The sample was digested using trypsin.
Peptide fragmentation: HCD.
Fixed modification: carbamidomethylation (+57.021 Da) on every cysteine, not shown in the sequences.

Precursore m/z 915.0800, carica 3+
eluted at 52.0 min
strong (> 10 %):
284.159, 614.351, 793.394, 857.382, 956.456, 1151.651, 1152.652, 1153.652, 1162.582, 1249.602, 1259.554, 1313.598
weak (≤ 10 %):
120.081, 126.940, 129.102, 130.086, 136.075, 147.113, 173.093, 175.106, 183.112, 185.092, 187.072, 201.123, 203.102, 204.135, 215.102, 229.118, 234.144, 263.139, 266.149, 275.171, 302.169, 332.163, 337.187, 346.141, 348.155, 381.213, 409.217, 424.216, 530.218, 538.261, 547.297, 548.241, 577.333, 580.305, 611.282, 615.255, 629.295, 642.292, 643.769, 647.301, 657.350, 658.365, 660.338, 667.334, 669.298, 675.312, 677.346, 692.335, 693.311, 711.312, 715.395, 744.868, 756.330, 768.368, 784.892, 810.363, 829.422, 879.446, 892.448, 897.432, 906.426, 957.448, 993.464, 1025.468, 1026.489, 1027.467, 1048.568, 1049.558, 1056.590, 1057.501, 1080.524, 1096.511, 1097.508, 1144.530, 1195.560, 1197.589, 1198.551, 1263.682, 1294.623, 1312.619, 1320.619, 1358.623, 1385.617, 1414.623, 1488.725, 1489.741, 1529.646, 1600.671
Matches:
* TTVMDVYNSM[Oxidation]AGVVDSTVTNNM[Oxidation]FSK (firm, 99%)
Mods: oxidation on M10 and oxidation on M22; Mass error: -0.2 ppm; Explained intensity: 50%; Backbone bonds with an ion: 17 of 24; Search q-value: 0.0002
Assigned peaks:
mz,ion
793.394,y15^2
857.382,y7
1259.554,y11
284.159,b3-H2O
956.456,y8
1358.623,y12
756.330,y6
201.123,internal-TV
1144.530,y10
129.102,y1-H2O
1195.560,y11-CH4SO
203.102,b2
629.295,b6-H2O
647.301,b6
185.092,b2-H2O
302.169,b3
147.113,y1
548.241,b5
234.144,y2
642.292,y5
1057.501,y9
136.075,imm(Y)
263.139,internal-VY
215.102,internal-DV
381.213,y3
1294.623,y12-CH4SO
183.112,internal-TV-H2O
130.086,y1-NH3
332.163,internal-TVM
810.363,b7
892.448,y8-CH4SO
1385.617,b13
530.218,b5-H2O
346.141,internal-VMD
692.335,y6-CH4SO
120.081,imm(F)
175.106,a2